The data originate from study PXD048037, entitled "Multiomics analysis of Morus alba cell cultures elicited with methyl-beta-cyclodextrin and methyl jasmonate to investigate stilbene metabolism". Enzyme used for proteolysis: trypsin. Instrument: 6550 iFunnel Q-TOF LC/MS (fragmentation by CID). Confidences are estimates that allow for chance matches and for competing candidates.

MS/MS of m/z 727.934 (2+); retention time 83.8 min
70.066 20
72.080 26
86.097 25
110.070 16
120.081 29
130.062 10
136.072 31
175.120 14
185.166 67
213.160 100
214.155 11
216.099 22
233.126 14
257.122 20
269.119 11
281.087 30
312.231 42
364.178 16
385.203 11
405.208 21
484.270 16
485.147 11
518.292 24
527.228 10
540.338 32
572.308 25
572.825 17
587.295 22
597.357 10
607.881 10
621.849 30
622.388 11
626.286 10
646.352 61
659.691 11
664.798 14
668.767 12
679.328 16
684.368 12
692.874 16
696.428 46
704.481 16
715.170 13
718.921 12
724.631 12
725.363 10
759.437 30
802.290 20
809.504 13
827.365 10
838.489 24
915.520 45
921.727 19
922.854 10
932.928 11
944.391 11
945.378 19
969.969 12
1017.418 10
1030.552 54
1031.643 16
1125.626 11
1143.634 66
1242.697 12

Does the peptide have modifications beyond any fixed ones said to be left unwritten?
No.

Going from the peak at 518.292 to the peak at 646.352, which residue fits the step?
Difference 128.060, in line with glutamine (Q) (residue mass 128.059).

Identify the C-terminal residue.
The residue is arginine (R).

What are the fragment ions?
175.120 y1 +R | 405.208 y3 +TE | 518.292 y4 +L | 646.352 y5 +Q | 759.437 y6 +I | 915.520 y8 +GV | 1030.552 y9 +D | 1143.634 y10 +L | 1242.697 y11 +V | 621.849 y11++ | 213.160 b2 +VL | 312.231 b3 +V | 540.338 b5 +LD | 597.357 b6 +G | 696.428 b7 +V | 809.504 b8 +I | 1125.626 y10-H2O | 185.166 a2 | 718.921 parent-H2O++ | 72.080 imm. V | 86.097 imm. L/I

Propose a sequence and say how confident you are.
VLVLDGVIQLTER (0.99)

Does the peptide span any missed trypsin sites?
No.